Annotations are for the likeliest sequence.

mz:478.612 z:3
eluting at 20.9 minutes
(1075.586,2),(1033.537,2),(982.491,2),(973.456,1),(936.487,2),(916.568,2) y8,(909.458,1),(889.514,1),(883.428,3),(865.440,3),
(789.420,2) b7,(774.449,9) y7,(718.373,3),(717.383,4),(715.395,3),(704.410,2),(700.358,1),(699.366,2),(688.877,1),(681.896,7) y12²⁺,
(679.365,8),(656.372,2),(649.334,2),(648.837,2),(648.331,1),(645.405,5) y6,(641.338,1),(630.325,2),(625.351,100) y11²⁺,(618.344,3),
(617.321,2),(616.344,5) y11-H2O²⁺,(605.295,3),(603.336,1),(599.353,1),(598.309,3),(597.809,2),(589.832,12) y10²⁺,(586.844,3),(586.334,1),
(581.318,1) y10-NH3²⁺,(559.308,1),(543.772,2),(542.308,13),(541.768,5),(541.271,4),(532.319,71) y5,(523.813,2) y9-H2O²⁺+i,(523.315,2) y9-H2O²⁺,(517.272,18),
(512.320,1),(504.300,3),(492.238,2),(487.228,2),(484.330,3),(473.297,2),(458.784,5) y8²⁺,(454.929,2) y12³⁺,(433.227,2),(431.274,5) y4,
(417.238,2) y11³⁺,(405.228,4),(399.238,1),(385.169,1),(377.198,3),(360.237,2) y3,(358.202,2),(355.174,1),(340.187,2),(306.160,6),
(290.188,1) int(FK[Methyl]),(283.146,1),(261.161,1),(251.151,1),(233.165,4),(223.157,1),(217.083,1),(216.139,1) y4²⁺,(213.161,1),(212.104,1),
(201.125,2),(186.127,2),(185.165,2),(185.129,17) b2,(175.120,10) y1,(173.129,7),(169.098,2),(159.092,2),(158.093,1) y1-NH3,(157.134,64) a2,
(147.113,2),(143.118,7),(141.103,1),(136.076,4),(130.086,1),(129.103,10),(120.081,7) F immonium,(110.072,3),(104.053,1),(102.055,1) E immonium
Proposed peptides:
  AIADFK[Methyl]ELTAGKR - 0.90
Mods: methylation on K6
Calculated mass: 1432.8038 Da
Share of listed intensity explained: 62%
Bond coverage: 10 of 12
Protein match: 5,10-methylenetetrahydromethanopterin reductase (mer, Q6M159)
Residues: 117-129
Species: Methanococcus maripaludis

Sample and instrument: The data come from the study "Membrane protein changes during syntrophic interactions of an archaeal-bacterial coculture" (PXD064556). The study covers Nitratidesulfovibrio vulgaris str. Hildenborough and Methanococcus maripaludis S2. Experimental condition: material: whole cells; medium: CCMA medium, anaerobic, 37 °C; time: stationary phase. Protease for the digest: trypsin. Tandem mass spectra were obtained on Orbitrap Exploris 480 by means of HCD fragmentation.